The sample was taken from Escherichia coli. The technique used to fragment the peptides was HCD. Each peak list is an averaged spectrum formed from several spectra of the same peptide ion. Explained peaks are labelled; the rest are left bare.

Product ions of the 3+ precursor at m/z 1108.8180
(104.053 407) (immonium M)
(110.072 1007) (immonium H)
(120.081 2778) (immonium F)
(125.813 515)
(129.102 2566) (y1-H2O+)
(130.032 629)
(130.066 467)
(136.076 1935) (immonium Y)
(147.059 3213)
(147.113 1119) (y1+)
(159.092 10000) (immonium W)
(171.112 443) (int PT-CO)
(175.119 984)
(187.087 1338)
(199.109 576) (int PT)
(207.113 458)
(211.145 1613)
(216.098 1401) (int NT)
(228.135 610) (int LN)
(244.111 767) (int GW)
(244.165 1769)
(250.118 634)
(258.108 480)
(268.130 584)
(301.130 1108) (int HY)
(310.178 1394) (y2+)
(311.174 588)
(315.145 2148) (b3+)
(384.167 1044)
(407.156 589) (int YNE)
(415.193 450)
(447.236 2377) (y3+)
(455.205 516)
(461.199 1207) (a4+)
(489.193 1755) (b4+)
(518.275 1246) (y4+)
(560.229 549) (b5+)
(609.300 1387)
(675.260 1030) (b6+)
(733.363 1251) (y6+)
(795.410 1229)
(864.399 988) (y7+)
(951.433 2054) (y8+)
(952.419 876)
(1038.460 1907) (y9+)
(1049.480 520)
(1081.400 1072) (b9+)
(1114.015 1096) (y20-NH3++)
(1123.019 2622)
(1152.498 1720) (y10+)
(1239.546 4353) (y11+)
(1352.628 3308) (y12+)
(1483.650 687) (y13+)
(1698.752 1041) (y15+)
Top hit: AGWC(+71.04)ADYNEPTSFLNTMLSNSSMNTAHYK, 99%
Mods: propionamide on C4
Chemical formula: C143H210N38O48S3
Explained intensity: 72%
Cleavages seen: 18 of 28
Order not fixed by the main ion series: A1-W3, Y7-E9, P10-L14, N15-T16, N24-T25